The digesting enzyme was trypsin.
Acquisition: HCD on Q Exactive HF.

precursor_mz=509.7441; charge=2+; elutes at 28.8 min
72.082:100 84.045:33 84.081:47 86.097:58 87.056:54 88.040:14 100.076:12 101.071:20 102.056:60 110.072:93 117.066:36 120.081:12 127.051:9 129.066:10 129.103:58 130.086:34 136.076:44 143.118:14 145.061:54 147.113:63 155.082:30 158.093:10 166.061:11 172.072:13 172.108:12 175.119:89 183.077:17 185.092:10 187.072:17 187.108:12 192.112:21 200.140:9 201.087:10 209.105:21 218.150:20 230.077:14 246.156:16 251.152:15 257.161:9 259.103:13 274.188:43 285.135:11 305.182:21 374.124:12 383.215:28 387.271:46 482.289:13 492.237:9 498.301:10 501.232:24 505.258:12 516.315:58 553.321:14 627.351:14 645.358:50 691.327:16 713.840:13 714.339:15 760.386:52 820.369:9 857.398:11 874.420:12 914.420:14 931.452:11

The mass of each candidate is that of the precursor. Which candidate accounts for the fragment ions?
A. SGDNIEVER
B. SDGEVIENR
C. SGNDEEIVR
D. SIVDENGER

Chosen: C (SGNDEEIVR).

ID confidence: firm, 99%
Fragment assignments: 72.082 is Imm-V | 84.045 is Imm-E-H2O | 86.097 is Imm-L/I | 87.056 is Imm-N | 88.040 is Imm-D | 102.056 is Imm-E | 117.066 is a2 | 127.051 is b2-H2O | 145.061 is b2 | 158.093 is y1-NH3 | 172.072 is internal GN | 175.119 is y1 | 230.077 is internal ND | 257.161 is y2-NH3 | 259.103 is b3 | 274.188 is y2 | 387.271 is y3 | 498.301 is y4-H2O | 501.232 is precursor-NH3²⁺ | 516.315 is y4 | 627.351 is y5-H2O | 645.358 is y5 | 760.386 is y6 | 857.398 is y7-NH3 | 874.420 is y7 | 914.420 is y8-NH3 | 931.452 is y8